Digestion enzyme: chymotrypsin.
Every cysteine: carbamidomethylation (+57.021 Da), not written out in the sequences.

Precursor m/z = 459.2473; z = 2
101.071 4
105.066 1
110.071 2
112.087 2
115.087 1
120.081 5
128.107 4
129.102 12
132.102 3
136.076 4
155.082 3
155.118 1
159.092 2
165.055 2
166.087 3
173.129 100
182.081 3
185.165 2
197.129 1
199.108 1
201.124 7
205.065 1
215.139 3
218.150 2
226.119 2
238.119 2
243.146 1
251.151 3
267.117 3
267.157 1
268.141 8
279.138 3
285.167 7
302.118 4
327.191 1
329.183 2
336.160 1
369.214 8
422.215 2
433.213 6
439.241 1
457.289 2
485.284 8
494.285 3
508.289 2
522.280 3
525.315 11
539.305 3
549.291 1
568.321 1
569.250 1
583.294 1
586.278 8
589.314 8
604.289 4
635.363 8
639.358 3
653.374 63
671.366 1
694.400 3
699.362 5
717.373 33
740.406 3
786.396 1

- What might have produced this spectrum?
  SIQRPGM(+15.99)L
Probability: 0.99

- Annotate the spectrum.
  173.129 a2, 653.374 y6-64, 717.373 y6, 525.315 y5-64, 485.284 b4, 589.314 y5, 369.214 y4-64, 201.124 b2, 285.167 internal QR, 433.213 y4, 101.071 imm. Q, 302.118 internal PGM(+15.99), 132.102 y1, 215.139 y2-64, 639.358 b6, 155.082 internal PG, 279.138 y2, 457.289 a4, 112.087 imm. R-17, 329.183 b3, 439.241 internal QRPG, 243.146 b4(2+), 786.396 b7, 336.160 y3, 205.065 internal GM(+15.99)

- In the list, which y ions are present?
  y1, y2, y3, y4, y5 and y6.

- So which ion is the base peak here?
  The ion a2 gives the peak at m/z 173.129; it corresponds to the first 2 residues (SI), charge 1+, minus CO.

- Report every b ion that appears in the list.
  b2, b3, b4, b6 and b7.

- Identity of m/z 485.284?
  Peak m/z 485.284 -> b4: the first 4 residues (SIQR), charge 1+.